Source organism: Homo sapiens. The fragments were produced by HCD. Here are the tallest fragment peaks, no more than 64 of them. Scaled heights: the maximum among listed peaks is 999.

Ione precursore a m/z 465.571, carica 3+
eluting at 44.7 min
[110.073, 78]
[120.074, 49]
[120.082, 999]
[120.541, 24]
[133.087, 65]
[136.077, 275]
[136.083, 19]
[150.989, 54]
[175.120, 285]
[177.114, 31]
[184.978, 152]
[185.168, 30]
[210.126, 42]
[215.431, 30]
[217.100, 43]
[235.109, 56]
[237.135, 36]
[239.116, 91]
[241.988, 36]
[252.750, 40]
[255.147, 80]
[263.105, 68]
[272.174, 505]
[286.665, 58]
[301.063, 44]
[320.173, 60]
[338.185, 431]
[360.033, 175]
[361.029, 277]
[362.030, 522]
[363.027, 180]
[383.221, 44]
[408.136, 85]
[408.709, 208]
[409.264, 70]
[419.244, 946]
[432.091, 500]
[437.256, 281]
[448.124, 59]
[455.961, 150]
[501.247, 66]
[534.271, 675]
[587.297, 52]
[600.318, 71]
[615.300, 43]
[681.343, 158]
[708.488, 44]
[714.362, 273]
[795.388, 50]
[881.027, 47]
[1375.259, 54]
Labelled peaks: 120.08 = F immonium | 419.24 = y3 | 534.27 = y4 | 272.17 = y2 | 338.19 = b3 | 175.12 = y1 | 437.26 = b4 | 136.08 = Y immonium | 714.36 = b6 | 681.34 = y5 | 239.12 = int. TH | 255.15 = y2-NH3 | 110.07 = H immonium | 600.32 = b5 | 263.11 = int. FD | 501.25 = int. THVY | 320.17 = b3-H2O | 235.11 = int. FD-CO | 795.39 = y6 | 210.13 = y3 2+ | 237.14 = int. HV
Interpretation: VTHVYNFDFPR
Match confidence: 0.99
Mods: none
Theoretical neutral mass: 1393.6779 Da
Source protein: Probable ATP-dependent RNA helicase DDX43 (DDX43, Q9NXZ2)
Protein's organism: Homo sapiens
Observed mass: 1393.691 Da
Order not fixed by the main ion series: V1-H3